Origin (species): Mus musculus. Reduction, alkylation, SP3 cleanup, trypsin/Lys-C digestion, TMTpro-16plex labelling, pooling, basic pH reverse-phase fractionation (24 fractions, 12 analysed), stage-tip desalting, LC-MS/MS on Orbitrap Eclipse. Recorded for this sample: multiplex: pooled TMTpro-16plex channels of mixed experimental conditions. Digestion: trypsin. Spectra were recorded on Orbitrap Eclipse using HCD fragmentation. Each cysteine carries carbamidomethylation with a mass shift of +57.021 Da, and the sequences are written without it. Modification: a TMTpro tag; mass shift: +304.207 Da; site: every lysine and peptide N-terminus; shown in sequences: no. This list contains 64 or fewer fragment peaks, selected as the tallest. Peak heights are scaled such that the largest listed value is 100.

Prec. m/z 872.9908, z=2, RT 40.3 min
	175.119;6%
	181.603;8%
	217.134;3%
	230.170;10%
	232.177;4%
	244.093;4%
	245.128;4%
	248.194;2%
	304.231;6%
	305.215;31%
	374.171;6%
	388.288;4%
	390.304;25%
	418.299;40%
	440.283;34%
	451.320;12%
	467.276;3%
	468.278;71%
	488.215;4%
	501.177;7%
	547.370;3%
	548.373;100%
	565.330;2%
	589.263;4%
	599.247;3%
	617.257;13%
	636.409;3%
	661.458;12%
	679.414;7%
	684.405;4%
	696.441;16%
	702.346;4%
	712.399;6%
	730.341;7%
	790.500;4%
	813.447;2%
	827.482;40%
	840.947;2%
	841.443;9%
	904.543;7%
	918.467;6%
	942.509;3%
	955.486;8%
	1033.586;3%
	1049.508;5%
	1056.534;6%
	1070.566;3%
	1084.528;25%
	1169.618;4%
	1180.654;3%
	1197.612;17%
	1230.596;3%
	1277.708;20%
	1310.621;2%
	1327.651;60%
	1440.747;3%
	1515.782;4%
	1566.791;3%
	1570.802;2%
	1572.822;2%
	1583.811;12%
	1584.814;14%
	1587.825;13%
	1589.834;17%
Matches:
1. YPFENELPK (very high, 99%)
Mods: only the fixed ones; Explained intensity: 55%; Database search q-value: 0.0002; From protein: Carboxypeptidase D (Cpd, O89001); Position in protein: 767-775; Species: Mus musculus; Residues the ladder does not order: none
Fragment assignments:
y2	548.373
b1	468.278
a1	440.283
whole tag	305.215
b6	1084.528
y8	1277.708
b7	1197.612
internal PFENE	617.257
y3	661.458
y1	451.320
b4	841.443
b5	955.486
internal PFENEL	730.341
y5	904.543
b3	712.399
a6	1056.534
internal PFE	374.171
internal PFEN	488.215
y4	790.500
internal PF	245.128
a3	684.405
a7	1169.618
internal EN	244.093
internal PF-CO	217.134
y6	1033.586
y7	1180.654
a4	813.447
b2	565.330
Another precursor seems to contribute: IPCQDMPPTLIR, charge 2, m/z 872.98; its peaks: y1 175.119, y6 696.441, y7 827.482, b5 918.467, y8 942.509, b6 1049.508, y9 1070.566, y10 1230.596, y11 1327.651